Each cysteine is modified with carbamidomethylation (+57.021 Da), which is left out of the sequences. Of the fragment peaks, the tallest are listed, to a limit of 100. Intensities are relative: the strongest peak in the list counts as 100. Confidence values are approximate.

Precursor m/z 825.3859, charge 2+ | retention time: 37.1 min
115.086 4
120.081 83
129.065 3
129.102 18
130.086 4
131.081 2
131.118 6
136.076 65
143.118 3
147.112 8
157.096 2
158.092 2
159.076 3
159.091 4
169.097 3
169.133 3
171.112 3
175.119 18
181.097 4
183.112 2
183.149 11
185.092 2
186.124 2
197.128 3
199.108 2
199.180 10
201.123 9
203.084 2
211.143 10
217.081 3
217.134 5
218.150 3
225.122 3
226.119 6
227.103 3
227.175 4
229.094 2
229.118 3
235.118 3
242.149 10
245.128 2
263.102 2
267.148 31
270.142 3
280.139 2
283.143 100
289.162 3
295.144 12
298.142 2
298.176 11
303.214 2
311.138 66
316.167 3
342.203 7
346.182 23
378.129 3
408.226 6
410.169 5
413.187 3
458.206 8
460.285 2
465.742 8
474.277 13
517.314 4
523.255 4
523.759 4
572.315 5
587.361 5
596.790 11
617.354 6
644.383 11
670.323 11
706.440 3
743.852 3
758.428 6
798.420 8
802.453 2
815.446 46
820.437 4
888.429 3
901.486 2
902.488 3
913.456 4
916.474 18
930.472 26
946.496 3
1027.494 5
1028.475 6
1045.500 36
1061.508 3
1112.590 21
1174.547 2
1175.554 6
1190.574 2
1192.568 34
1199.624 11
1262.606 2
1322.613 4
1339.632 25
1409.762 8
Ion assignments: 175.119 is y1; 289.162 is y2; 346.182 is y3; 474.277 is y4; 587.361 is y5; 644.383 is y6; 758.428 is y7; 815.446 is y8; 408.226 is y8 2+; 930.472 is y9; 465.742 is y9 2+; 1045.500 is y10; 523.255 is y10 2+; 1192.568 is y11; 596.790 is y11 2+; 1339.632 is y12; 670.323 is y12 2+; 743.852 is y13 2+; 311.138 is b2; 458.206 is b3; 158.092 is y1-NH3; 798.420 is y8-NH3; 1027.494 is y10-H2O; 1028.475 is y10-NH3; 1174.547 is y11-H2O; 1322.613 is y12-NH3; 283.143 is a2; 143.118 is internal GL-CO; 171.112 is internal GL; 186.124 is internal KG; 229.094 is internal GNG; 263.102 is internal FD; 267.148 is internal FF-CO; 295.144 is internal FF; 378.129 is internal FDD; 410.169 is internal FFD; 120.081 is F immonium; 136.076 is Y immonium; 523.759 is y10 2+ 13C
Sequence: YFFFDDGNGLKGNR
Chance of being right: 99%
Chemical formula: C76H104N20O22; Mass error: -3.7 ppm; Matched intensity: 70%; Bonds covered: 13 of 13; Source protein: Signal peptidase complex subunit 3 (SPCS3, P61009); Location: 127-140; Organism: Homo sapiens; Observed mass: 1648.757 Da

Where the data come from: The sample is from Homo sapiens. Enzyme used for proteolysis: trypsin. Fragmentation was carried out by HCD.